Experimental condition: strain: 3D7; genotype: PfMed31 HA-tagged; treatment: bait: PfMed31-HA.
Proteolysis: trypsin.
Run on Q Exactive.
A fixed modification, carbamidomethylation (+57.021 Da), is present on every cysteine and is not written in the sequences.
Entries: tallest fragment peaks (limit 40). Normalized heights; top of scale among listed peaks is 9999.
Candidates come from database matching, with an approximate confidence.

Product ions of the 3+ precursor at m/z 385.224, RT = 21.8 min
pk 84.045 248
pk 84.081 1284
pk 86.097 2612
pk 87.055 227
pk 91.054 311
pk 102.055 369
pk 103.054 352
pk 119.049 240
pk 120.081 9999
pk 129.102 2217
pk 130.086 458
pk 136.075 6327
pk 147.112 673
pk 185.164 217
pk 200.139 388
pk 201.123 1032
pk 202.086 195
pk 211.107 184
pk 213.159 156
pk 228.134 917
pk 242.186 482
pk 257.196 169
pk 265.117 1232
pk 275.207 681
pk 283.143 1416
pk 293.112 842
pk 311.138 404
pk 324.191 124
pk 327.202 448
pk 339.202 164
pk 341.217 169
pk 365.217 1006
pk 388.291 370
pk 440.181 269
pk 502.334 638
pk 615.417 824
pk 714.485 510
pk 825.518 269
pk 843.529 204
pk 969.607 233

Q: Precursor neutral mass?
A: 1152.650 Da, found by subtracting 1.00728 from the m/z and multiplying the difference by 3.

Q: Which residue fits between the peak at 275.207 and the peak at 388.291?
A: A gap of 113.084 fits leucine or isoleucine (L/I), residue mass 113.084.

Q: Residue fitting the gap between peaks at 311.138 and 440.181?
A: They sit 129.043 apart, and that matches glutamate (E) (residue mass 129.043).

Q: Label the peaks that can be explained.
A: {"147.11": "y1", "275.21": "y2", "388.29": "y3", "502.33": "y4", "615.42": "y5", "714.49": "y6", "843.53": "y7", "311.14": "b2", "440.18": "b3", "129.10": "y1-18", "130.09": "y1-17", "257.20": "y2-18", "825.52": "y7-18", "283.14": "a2", "185.16": "int(VL-28)", "200.14": "int(LN-28)", "213.16": "int(VL)", "228.13": "int(LN)", "242.19": "int(LK)", "265.12": "int(YE-28)", "293.11": "int(YE)", "327.20": "int(VLN)", "341.22": "int(LNL)", "84.05": "E-18 immonium", "84.08": "K-17 immonium", "86.10": "L/I immonium", "87.06": "N immonium", "102.06": "E immonium", "120.08": "F immonium", "136.08": "Y immonium"}

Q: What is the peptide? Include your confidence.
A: FYEVLNLKK
Confidence in the match: confident
Runners-up: none in contention

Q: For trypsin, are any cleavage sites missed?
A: The peptide has 1, after K8.